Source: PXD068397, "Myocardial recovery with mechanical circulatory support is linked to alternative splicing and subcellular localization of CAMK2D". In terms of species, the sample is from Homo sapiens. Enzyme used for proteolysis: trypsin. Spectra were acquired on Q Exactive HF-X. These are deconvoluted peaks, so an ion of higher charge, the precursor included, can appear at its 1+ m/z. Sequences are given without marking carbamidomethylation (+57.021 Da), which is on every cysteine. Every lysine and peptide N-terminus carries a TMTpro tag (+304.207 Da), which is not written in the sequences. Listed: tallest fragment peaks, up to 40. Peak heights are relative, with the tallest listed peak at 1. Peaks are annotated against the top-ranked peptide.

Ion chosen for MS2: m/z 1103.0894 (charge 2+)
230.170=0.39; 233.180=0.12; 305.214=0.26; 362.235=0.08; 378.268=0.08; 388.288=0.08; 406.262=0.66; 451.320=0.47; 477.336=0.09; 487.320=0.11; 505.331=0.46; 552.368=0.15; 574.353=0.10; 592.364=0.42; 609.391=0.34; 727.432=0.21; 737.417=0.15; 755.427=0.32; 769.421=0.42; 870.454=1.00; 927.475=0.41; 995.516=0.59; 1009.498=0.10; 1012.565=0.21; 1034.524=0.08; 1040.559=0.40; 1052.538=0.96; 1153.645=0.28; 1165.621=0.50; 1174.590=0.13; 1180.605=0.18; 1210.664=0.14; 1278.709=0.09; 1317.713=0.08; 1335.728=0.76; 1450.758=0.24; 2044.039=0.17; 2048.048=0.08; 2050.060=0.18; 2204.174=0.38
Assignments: 451.320: y1+, 552.368: y2+, 609.391: y3+, 769.421: y4+, 995.516: y6+, 1052.538: y7+, 1165.621: y8+, 1278.709: y9+, 1335.728: y10+, 1450.758: y11+, 406.262: b1+, 505.331: b2+, 592.364: b3+, 755.427: b4+, 870.454: b5+, 927.475: b6+, 1040.559: b7+, 1153.645: b8+, 1210.664: b9+, 1034.524: y7-H2O+, 1317.713: y10-H2O+, 487.320: b2-H2O+, 574.353: b3-H2O+, 737.417: b4-H2O+, 378.268: a1+, 477.336: a2+, 727.432: a4+, 1012.565: a7+, 305.214: cleaved tag
Proposed peptide: TVSYN(deam)GILGPECGTK - 99%
Formula: C84[13C]14H159N19[15N]4O31S; Calculated mass: 2204.1644 Da; Bonds covered: 13 of 14; Source protein: Protein-glutamine gamma-glutamyltransferase 2 (TGM2, P21980); Neutral mass: 2204.164 Da